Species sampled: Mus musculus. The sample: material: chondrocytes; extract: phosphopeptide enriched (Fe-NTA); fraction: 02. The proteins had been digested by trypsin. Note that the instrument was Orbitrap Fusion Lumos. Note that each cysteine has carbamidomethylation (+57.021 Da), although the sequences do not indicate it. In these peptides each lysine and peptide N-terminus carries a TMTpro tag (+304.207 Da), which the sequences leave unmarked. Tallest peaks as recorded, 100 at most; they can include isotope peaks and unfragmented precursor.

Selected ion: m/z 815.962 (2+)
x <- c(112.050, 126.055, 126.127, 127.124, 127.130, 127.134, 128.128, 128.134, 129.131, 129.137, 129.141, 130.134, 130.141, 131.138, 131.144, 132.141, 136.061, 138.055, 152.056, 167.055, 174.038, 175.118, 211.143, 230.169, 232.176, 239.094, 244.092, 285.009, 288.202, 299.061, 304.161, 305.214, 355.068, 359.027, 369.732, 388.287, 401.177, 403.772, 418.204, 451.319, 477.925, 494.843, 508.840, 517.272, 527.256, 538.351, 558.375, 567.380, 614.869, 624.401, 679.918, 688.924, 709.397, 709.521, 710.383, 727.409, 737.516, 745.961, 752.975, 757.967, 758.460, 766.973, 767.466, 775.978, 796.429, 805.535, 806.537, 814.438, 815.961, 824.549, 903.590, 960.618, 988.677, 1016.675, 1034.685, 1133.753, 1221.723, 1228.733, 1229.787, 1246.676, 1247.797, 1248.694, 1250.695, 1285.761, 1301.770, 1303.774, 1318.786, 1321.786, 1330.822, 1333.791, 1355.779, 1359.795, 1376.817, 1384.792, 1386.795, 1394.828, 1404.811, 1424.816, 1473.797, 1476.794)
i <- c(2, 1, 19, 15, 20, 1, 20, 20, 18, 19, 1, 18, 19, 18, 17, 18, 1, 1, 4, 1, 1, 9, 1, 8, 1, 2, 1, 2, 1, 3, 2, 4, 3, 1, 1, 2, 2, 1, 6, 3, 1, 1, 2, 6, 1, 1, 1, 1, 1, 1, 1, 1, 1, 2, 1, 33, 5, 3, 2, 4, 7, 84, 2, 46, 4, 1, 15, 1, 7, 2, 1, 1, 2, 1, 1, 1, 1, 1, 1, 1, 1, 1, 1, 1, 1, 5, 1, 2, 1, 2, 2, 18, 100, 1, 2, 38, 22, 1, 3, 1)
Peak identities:
m/z 126.127: reporter ion
m/z 127.124: reporter ion
m/z 127.130: reporter ion
m/z 127.134: reporter ion
m/z 128.128: reporter ion
m/z 128.134: reporter ion
m/z 129.131: reporter ion
m/z 129.137: reporter ion
m/z 129.141: reporter ion
m/z 130.134: reporter ion
m/z 130.141: reporter ion
m/z 131.138: reporter ion
m/z 131.144: reporter ion
m/z 132.141: reporter ion
m/z 175.118: y1
m/z 304.161: y2
m/z 305.214: intact tag
m/z 401.177: y3-NH3
m/z 418.204: y3
m/z 508.840: b4-H3PO4²⁺
m/z 517.272: y4
m/z 558.375: b5-H3PO4²⁺
m/z 679.918: b7-H3PO4²⁺
m/z 709.397: y6-H2O
m/z 709.521: a1
m/z 710.383: y6-NH3
m/z 727.409: y6
m/z 737.516: b1
m/z 766.973: prec-H3PO4²⁺
m/z 796.429: y7-H3PO4
m/z 806.537: b2-H3PO4
m/z 815.961: prec²⁺
m/z 903.590: b3-H3PO4
m/z 1016.675: b4-H3PO4
m/z 1229.787: b6-H3PO4
Possible sequences:
- KS(+79.97)PIVNER	firm, 99%
Mods: phosphorylation on S2 | Calculated mass: 1629.9101 Da | Intensity explained: 56% | Bond coverage: 6 of 7 | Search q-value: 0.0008 | Measured neutral mass: 1629.909 Da